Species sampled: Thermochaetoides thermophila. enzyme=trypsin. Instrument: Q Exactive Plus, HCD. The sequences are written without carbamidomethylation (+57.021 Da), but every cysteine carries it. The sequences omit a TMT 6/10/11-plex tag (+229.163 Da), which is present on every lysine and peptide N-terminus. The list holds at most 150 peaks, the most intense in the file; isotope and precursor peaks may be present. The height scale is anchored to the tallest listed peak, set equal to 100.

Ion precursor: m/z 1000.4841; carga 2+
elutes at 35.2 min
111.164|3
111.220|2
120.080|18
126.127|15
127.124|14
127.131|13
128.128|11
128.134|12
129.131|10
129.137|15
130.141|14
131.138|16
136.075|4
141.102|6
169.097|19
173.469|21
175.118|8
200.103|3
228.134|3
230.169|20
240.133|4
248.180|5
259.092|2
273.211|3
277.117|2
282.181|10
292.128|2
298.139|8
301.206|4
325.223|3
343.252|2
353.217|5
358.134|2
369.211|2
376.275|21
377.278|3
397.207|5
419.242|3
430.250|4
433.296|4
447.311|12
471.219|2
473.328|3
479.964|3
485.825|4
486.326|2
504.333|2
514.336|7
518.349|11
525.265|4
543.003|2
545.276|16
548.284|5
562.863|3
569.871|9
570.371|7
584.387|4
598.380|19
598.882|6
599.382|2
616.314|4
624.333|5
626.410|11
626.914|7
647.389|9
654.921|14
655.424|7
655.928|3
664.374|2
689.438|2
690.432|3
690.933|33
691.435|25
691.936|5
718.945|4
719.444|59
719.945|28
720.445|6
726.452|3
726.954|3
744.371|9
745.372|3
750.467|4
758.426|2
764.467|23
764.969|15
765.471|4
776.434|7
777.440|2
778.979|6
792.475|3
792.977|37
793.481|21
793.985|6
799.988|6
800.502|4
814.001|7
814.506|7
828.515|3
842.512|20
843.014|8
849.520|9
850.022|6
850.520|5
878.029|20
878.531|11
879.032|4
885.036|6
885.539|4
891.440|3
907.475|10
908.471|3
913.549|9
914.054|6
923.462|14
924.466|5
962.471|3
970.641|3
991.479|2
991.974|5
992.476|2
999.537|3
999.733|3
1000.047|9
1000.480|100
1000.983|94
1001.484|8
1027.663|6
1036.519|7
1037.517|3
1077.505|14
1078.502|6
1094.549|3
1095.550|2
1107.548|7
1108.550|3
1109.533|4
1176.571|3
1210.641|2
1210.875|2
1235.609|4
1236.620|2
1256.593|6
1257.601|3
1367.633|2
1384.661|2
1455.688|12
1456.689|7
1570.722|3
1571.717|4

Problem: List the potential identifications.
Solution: AEDAQFADVFEEMLR (almost certain, 99%)

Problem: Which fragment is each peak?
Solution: imm(F) 120.080 | reporter 126.127 | reporter 127.124 | reporter 127.131 | reporter 128.128 | reporter 128.134 | reporter 129.131 | reporter 129.137 | reporter 130.141 | reporter 131.138 | y(1) 175.118 | tag ion 230.169 | a(1) 273.211 | b(1) 301.206 | y(3) 419.242 | b(2) 430.250 | b(3) 545.276 | y(4) 548.284 | b(4) 616.314 | b(5) 744.371 | b(5) isotope 745.372 | b(6) 891.440 | y(7) 923.462 | y(7) isotope 924.466 | b(7) 962.471 | precursor-H2O++ 991.479 | precursor-NH3++ 991.974 | precursor-NH3++ isotope 992.476 | precursor++ 1000.480 | precursor++ isotope 1000.983 | precursor++ 2nd isotope 1001.484 | b(8) 1077.505 | b(8) isotope 1078.502 | y(9) 1109.533 | b(9) 1176.571 | y(10) 1256.593 | y(10) isotope 1257.601 | y(11)-NH3 1367.633 | y(11) 1384.661 | y(12) 1455.688 | y(12) isotope 1456.689 | y(13) 1570.722 | y(13) isotope 1571.717

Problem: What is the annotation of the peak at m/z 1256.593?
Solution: Peak at m/z 1256.593, assigned y(10): the last 10 residues (FADVFEEMLR), charge 1+.

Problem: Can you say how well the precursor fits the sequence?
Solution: Using the theoretical m/z of 1000.4853, one obtains an error of -1.2 ppm.

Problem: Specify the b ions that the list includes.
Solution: b1, b2, b3, b4, b5, b6, b7, b8 and b9.

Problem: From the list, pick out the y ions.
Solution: y1, y3, y4, y7, y9, y10, y11, y12 and y13.